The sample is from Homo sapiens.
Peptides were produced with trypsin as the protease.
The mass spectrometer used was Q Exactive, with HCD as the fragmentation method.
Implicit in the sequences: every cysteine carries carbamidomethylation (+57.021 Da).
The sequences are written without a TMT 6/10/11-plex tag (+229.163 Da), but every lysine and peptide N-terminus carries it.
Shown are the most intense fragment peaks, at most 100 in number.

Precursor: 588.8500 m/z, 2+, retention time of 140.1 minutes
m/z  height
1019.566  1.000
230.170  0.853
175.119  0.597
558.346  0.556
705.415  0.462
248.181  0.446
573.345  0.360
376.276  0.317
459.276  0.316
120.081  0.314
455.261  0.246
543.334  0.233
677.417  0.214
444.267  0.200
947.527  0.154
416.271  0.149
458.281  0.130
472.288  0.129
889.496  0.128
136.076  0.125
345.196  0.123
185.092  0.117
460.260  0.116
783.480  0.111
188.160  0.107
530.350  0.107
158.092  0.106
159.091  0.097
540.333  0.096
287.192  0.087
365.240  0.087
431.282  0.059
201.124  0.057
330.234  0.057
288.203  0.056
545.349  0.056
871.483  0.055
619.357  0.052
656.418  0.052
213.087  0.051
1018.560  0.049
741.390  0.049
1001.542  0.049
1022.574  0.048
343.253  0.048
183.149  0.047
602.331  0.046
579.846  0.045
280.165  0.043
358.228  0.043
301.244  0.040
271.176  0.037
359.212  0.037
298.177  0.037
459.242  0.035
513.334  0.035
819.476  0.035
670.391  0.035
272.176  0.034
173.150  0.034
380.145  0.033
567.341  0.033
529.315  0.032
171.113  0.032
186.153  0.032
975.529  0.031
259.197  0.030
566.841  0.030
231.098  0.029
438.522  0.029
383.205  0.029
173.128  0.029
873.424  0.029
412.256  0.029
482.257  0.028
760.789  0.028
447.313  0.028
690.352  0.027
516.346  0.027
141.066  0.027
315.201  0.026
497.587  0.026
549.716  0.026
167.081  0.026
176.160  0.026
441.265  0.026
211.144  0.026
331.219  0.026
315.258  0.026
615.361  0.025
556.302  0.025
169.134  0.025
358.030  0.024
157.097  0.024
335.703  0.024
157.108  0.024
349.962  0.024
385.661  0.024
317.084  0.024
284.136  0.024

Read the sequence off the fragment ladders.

For precursor m/z 588.8500 and charge 2+: neutral mass 1175.685 Da.

y ions in order from the C-terminus, measured from water plus a proton (19.018):
y1 175.119: +156.101 = R
y2 288.203: +113.084 = L/I
y4 472.288: +184.085 = possibly P + S
y5 619.357: +147.069 = F
y7 819.476: +200.119 = possibly L/I + S, or T + V
Delta mass, final y ion to intact peptide (MH+): 357.22 = possibly Q, or A + G, after taking off the terminal +229.16

b-ion series, N-terminus onward, starting at 1.007 (a proton):
b1 287.192: +286.185 = G with the terminal +229.16
b2 358.228: +71.036 = A
b3 459.276: +101.048 = T
b4 558.346: +99.070 = V
b5 705.415: +147.069 = F
b7 889.496: +184.081 = possibly P + S
Remaining mass between the last b ion and MH+ - H2O: 269.19 = possibly L/I + R

Sequence with mass gaps: GATVF{184.081}LR. L stands for leucine or isoleucine, which have the same mass.

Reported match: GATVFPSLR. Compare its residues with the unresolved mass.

184.081: PS, 184.085 by calculation
Its calculated mass is 1175.687 Da, and the precursor gives 1175.685.

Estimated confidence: 0.99
Annotated peaks:
y1 175.12
y2 288.20
y4 472.29
y5 619.36
y7 819.48
b1 287.19
b2 358.23
b3 459.28
b4 558.35
b5 705.42
b7 889.50
y1-18 157.11
y1-17 158.09
y2-17 271.18
y4-17 455.26
y5-17 602.33
b3-18 441.27
b4-18 540.33
b7-18 871.48
a1 259.20
a2 330.23
a3 431.28
a4 530.35
a5 677.42
precursor-18^2+ 579.85
internal-PSL-18 280.17
internal-PSL 298.18
imm(F) 120.08
tag ion 230.17